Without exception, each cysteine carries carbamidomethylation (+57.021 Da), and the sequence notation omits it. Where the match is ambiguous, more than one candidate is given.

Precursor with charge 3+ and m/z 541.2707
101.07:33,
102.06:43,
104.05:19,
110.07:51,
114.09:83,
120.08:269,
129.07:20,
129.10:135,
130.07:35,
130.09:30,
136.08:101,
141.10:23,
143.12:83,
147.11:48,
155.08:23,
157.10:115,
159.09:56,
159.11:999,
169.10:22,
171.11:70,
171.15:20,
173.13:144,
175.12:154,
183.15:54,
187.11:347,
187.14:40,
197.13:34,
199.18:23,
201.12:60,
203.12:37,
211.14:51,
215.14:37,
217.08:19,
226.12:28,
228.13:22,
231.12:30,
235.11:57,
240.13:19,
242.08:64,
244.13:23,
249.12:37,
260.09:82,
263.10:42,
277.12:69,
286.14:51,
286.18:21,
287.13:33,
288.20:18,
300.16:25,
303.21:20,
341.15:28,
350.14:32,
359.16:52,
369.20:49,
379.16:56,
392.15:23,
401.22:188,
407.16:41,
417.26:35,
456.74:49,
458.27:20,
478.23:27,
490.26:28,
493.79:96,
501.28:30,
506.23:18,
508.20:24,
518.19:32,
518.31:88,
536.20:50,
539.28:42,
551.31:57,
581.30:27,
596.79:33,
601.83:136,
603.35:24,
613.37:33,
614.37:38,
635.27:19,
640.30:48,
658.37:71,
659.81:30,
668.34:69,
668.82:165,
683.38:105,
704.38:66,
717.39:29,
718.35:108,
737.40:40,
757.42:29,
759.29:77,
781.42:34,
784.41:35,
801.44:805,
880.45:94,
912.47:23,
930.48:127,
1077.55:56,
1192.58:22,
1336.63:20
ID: SVVGSDFEPWTNKR
Probability correct: 0.99
Modified residues: none | Molecular formula: C72H108N20O23 | Monoisotopic mass: 1620.7896 Da | Error: +0.4 ppm | Share of listed intensity explained: 63% | Bonds covered: 11 of 13 | Taxon: Homo sapiens | Order taken from the database: S1-V2, G4-S5
Marked peaks: 159.11: a2+; 801.44: y6+; 187.11: b2+; 120.08: imm. F; 401.22: y6++; 668.82: y11++; 175.12: y1+; 129.10: int VG-CO; 930.48: y7+; 157.10: int VG; 718.35: y12++; 518.31: y4+; 260.09: int GSD; 277.12: int FE; 704.38: y5+; 242.08: int GSD-H2O; 235.11: int DF-CO; 159.09: imm. W; 1077.55: y8+; 359.16: int VGSD; 456.74: y7-H2O++; 102.06: imm. E; 539.28: y8++; 263.10: int DF; 407.16: int GSDF; 249.12: int FE-CO; 417.26: y3+; 784.41: y6-NH3+; 596.79: y9++; 350.14: int SDF; 501.28: y4-NH3+; 659.81: y11-H2O++; 226.12: int VGS-H2O; 392.15: int DFE; 244.13: int VGS; 912.47: y7-H2O+; 1192.58: y9+; 169.10: b2-H2O+; 286.18: b3+; 303.21: y2+; 1336.63: y11+

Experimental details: The biological source of the sample is Homo sapiens. The sample: material: bladder tissue; method: LC-MS/MS, Q Exactive HF. Fragmented using HCD.